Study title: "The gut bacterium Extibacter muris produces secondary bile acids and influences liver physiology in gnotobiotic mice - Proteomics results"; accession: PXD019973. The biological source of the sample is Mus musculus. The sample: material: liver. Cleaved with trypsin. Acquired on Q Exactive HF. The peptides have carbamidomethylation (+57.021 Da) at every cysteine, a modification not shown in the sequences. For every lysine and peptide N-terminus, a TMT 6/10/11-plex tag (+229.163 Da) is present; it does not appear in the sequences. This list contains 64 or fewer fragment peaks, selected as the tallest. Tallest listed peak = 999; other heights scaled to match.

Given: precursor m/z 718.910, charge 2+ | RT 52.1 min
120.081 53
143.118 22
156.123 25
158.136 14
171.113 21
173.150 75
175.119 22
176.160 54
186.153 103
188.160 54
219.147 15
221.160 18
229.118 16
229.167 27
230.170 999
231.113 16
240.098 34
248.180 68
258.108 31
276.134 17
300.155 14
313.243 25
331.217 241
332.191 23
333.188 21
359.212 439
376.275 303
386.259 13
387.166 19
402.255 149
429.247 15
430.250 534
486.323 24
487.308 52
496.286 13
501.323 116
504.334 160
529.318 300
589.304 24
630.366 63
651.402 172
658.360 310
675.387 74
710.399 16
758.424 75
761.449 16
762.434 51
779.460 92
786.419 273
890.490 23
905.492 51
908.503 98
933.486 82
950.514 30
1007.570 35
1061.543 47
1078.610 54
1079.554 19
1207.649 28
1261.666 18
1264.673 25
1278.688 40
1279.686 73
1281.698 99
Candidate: EAVEQFQK - near certain
Molecular formula: C59[13C]8H107N13[15N]2O19
Theoretical neutral mass: 1435.8077 Da
Intensity explained: 83%
Bonds covered: 7 of 7
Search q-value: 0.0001
Species: Mus musculus
Neutral mass: 1435.805 Da
Order not fixed by the main ion series: none
Ion assignments:
376.275: y1
504.334: y2
651.402: y3
779.460: y4
908.503: y5
1007.570: y6
1078.610: y7
359.212: b1
430.250: b2
529.318: b3
658.360: b4
786.419: b5
933.486: b6
1061.543: b7
486.323: y2-H2O
487.308: y2-NH3
761.449: y4-H2O
762.434: y4-NH3
890.490: y5-H2O
331.217: a1
402.255: a2
501.323: a3
630.366: a4
758.424: a5
905.492: a6
710.399: parent-NH3(2+)
143.118: int(AV-CO)
171.113: int(AV)
229.118: int(VE)
240.098: int(EQ-H2O)
258.108: int(EQ)
276.134: int(QF)
300.155: int(AVE)
120.081: Imm-F
230.170: tag ion